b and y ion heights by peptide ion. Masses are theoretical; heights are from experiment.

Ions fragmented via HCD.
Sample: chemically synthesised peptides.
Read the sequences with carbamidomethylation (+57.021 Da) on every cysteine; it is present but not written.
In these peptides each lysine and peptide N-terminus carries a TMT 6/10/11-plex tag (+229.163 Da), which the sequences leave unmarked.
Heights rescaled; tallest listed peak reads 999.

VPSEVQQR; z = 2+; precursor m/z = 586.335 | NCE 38
175.119	200	y1
303.178	20	y2
329.239	609	b1
422.220	30	y7++
431.236	20	y3
513.323	20	b3
530.305	130	y4
642.366	230	b4
659.347	20	y5
741.434	130	b5
746.379	40	y6
843.432	999	y7
869.493	60	b6

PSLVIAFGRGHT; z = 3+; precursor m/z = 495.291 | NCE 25
120.066	60	y1
314.146	20	y3
337.672	130	y6++
373.191	210	y7++
414.255	30	b2
429.733	220	y8++
527.268	240	y5
527.339	390	b3
585.863	30	b9++
614.374	50	b10++
626.407	999	b4
674.337	460	y6
682.904	180	b11++
739.492	300	b5
745.374	539	y7
810.529	160	b6
858.458	170	y8

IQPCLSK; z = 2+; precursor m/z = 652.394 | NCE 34
343.254	669	b1
376.276	430	y1
417.241	40	y5++
463.308	210	y2
471.313	989	b2
576.392	90	y3
728.396	40	b4
736.422	80	y4
833.475	999	y5
841.480	50	b5
961.534	260	y6

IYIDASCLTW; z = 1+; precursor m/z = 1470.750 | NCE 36
343.254	629	b1
506.318	619	b2
619.402	210	b3
734.429	999	b4
805.466	190	b5
892.498	220	b6
1052.528	130	b7
1165.612	40	b8

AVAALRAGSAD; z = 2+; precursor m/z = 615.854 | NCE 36
134.045	70	y1
205.082	210	y2
292.114	60	y3
301.207	959	b1
349.135	50	y4
400.276	470	b2
406.271	430	b6++
420.173	70	y5
441.790	50	b7++
470.301	110	b8++
471.313	460	b3
513.817	330	b9++
542.350	999	b4
549.335	470	b10++
576.274	90	y6
655.434	440	b5
689.358	100	y7
760.395	210	y8
831.432	569	y9
930.500	589	y10

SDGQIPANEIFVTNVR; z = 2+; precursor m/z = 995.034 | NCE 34
175.119	240	y1
274.187	60	y2
317.202	160	b1
388.230	60	y3
432.229	769	b2
588.346	60	y5
617.309	999	b4
630.341	10	y11++
730.393	739	b5
735.415	70	y6
827.446	20	b6
848.499	80	y7
898.483	30	b7
977.541	40	y8
1012.526	30	b8
1091.584	30	y9
1141.569	60	b9
1162.621	30	y10
1254.653	40	b10
1259.674	440	y11
1372.758	30	y12
1401.721	20	b11
1500.790	10	b12
1557.838	40	y14

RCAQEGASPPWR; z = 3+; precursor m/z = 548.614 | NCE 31
175.119	500	y1
278.156	214	y4++
309.173	71	b3++
373.202	143	b4++
437.724	428	b5++
458.251	143	y3
466.234	143	b6++
501.753	285	b7++
545.269	999	b8++
555.304	428	y4
593.795	71	b9++
642.336	357	y5
713.373	143	y6
735.362	285	b11++
770.394	500	y7
899.437	214	y8
1089.531	71	b8

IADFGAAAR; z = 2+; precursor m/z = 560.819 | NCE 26
175.119	160	y1
343.254	140	b1
414.291	50	b2
529.318	859	b3
592.320	999	y6
707.347	50	y7
733.408	40	b5
778.384	200	y8
804.445	120	b6
875.482	130	b7
946.520	140	b8

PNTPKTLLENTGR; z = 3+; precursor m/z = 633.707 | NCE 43
175.119	999	y1
232.140	190	y2
333.188	170	y3
441.266	490	b2
447.231	500	y4
498.816	280	b5++
542.314	410	b3
549.340	350	b6++
576.274	170	y5
605.882	390	b7++
662.424	200	b8++
679.404	310	y10++
689.358	200	y6
726.945	180	b9++
729.927	50	y11++
783.966	60	b10++
802.442	160	y7
863.001	90	b12++
903.489	170	y8
1357.800	90	y10

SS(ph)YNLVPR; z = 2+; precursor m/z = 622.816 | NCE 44
175.119	669	y1
272.172	999	y2
317.202	270	b1
371.240	160	y3
484.201	20	b2
484.324	110	y4
598.367	80	y5
761.307	190	b4
761.430	100	y6
874.391	40	b5

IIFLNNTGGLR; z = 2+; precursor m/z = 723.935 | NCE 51
175.119	519	y1
288.203	30	y2
343.254	999	b1
345.224	30	y3
402.246	110	y4
456.338	609	b2
503.294	50	y5
603.407	460	b3
617.337	40	y6
716.491	120	b4
731.379	30	y7
830.534	50	b5
844.464	20	y8
991.532	20	y9
1104.616	20	y10

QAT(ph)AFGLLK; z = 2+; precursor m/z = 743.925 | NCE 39
330.236	300	y4++
358.229	639	b1
376.276	999	y1
429.266	280	b2
489.360	370	y2
602.444	120	y3
659.465	270	y4
806.534	220	y5
877.571	200	y6

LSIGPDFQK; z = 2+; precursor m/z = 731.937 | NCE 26
343.254	749	b1
376.276	250	y1
430.286	749	b2
543.370	500	b3
600.392	500	b4
651.403	999	y3
812.472	749	b6
863.482	500	y5
920.504	999	y6
1033.588	250	y7
1120.620	749	y8